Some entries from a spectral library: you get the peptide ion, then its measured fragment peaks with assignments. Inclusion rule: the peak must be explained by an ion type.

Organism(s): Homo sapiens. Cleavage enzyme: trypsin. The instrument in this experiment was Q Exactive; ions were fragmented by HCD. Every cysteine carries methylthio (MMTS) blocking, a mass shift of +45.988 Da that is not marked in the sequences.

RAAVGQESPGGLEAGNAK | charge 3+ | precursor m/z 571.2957
peak 127.0866 4 = internal-PG-CO
peak 129.0658 4 = internal-AG
peak 129.1020 36 = y1-H2O
peak 130.0863 18 = y1-NH3
peak 143.1181 5 = internal-AV-CO
peak 147.1126 29 = y1
peak 155.0815 27 = internal-PG
peak 157.0969 4 = internal-VG
peak 171.1130 5 = internal-AV
peak 172.0722 6 = internal-GN
peak 173.0920 16 = internal-EA-CO
peak 183.0759 5 = internal-EA-H2O
peak 186.0872 19 = internal-GQ
peak 200.1389 5 = y2-H2O
peak 201.0867 24 = internal-EA
peak 212.1025 30 = internal-PGG
peak 218.1500 8 = y2
peak 228.1434 4 = b2
peak 242.1136 4 = internal-SPG
peak 243.1081 18 = internal-AGN
peak 299.1811 17 = b3
peak 300.1562 5 = internal-GLE
peak 325.1870 7 = internal-PGGL
peak 332.1913 6 = y3
peak 370.2558 25 = a4
peak 389.2144 32 = y4
peak 398.2502 67 = b4
peak 454.2259 18 = internal-PGGLE
peak 455.2743 50 = b5
peak 457.2407 38 = y10²⁺
peak 460.2508 58 = y5
peak 555.3337 26 = a6
peak 583.3303 100 = b6
peak 589.2884 28 = y6
peak 684.3793 61 = a7
peak 702.3793 16 = y7
peak 712.3713 96 = b7
peak 759.3920 29 = y8
peak 771.4105 55 = a8
peak 781.3942 18 = b8-H2O
peak 799.4026 56 = b8
peak 816.4177 78 = y9
peak 913.4777 67 = y10
Confidence: firm, 99%

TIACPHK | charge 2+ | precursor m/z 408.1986
peak 70.0657 23 = immonium P
peak 74.0606 13 = a1
peak 84.0813 9 = immonium K-NH3
peak 86.0968 27 = immonium L/I
peak 110.0718 14 = immonium H
peak 129.1024 11 = y1-H2O
peak 130.0862 6 = y1-NH3
peak 147.1126 9 = y1
peak 187.1439 100 = a2
peak 197.1288 5 = b2-H2O
peak 207.1241 9 = internal-PH-CO
peak 215.1389 11 = b2
peak 235.1191 24 = internal-PH
peak 266.1612 6 = y2-H2O
peak 284.1711 10 = y2
peak 363.2134 5 = y3-H2O
peak 381.2238 16 = y3
peak 601.2557 8 = y5
Confidence: firm, 98%

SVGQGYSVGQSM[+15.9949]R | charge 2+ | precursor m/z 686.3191
peak 101.0712 11 = immonium Q
peak 136.0755 24 = immonium Y
peak 158.0925 3 = y1-NH3
peak 159.1127 100 = a2
peak 175.1189 18 = y1
peak 187.1075 51 = b2
peak 226.1177 3 = b3-H2O
peak 243.1087 11 = internal-GQG
peak 244.1302 4 = b3
peak 345.1894 4 = y3-CH4SO
peak 349.1493 2 = internal-QGY
peak 409.1866 7 = y3
peak 473.2472 2 = y4-CH4SO
peak 530.2673 51 = y5-CH4SO
peak 594.2660 37 = y5
peak 629.3350 21 = y6-CH4SO
peak 693.3294 12 = y6
peak 716.3691 55 = y7-CH4SO
peak 780.3692 24 = y7
peak 879.4338 18 = y8-CH4SO
peak 936.4530 56 = y9-CH4SO
peak 1000.4461 11 = y9
Confidence: firm, 99%

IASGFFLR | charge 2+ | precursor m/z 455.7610
peak 86.0967 100 = immonium L/I
peak 112.0872 1 = immonium R-NH3
peak 120.0809 22 = immonium F
peak 157.1335 39 = a2
peak 158.0922 1 = y1-NH3
peak 159.0764 1 = internal-AS
peak 175.1186 16 = y1
peak 185.1279 16 = b2
peak 271.1756 6 = y2-NH3
peak 274.1179 1 = internal-SGF-H2O
peak 288.2033 4 = y2
peak 292.1287 7 = internal-SGF
peak 352.1644 1 = internal-GFF
peak 418.2442 4 = y3-NH3
peak 435.2717 7 = y3
peak 582.3340 1 = y4
peak 639.3583 5 = y5
peak 726.3921 22 = y6
peak 779.4201 1 = y7-H2O
peak 797.4302 8 = y7
Confidence: firm, 99%